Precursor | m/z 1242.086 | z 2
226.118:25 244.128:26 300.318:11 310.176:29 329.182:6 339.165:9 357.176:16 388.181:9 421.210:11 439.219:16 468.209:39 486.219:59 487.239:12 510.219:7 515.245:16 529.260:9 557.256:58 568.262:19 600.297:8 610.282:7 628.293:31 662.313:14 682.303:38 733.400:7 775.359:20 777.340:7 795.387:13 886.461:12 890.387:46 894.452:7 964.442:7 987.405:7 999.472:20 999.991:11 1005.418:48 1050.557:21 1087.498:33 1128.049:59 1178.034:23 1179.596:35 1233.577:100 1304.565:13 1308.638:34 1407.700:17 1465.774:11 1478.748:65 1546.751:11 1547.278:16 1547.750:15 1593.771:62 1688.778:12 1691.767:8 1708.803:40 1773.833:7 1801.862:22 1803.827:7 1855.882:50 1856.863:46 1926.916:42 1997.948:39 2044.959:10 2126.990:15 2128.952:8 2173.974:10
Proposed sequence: (ac)-ADKEAAFDDAVEERVINEEYK - 99%
Monoisotopic mass: 2482.1500 Da
From protein: Histone-binding protein RBBP4 (Rbbp4, Q60972)
Protein positions: 2-22
Peaks accounted for: 244.13 [internal-DK], 310.18 [y2], 329.18 [a3], 339.17 [b3-H2O], 357.18 [b3], 421.21 [y3-H2O], 439.22 [y3], 468.21 [b4-H2O], 486.22 [b4], 529.26 [a5], 557.26 [b5], 568.26 [y4], 600.30 [a6], 610.28 [b6-H2O], 628.29 [b6], 682.30 [y5], 775.36 [b7], 795.39 [y6], 890.39 [b8], 894.45 [y7], 987.41 [b9-H2O], 999.47 [y17 2+], 1005.42 [b9], 1050.56 [y8], 1087.50 [b19 2+], 1128.05 [y19 2+], 1179.60 [y9], 1233.58 [p-NH3 2+], 1304.57 [b12], 1308.64 [y10], 1407.70 [y11], 1478.75 [y12], 1593.77 [y13], 1688.78 [b15], 1691.77 [y14-NH3], 1708.80 [y14], 1801.86 [b16], 1855.88 [y15], 1926.92 [y16], 1997.95 [y17], 2044.96 [b18], 2126.99 [y18], 2173.97 [b19]

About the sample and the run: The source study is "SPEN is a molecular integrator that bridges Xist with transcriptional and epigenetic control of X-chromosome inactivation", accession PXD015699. Sample organism: Mus musculus. Digest: trypsin. Fragmentation was carried out by HCD, with Q Exactive HF-X as the instrument.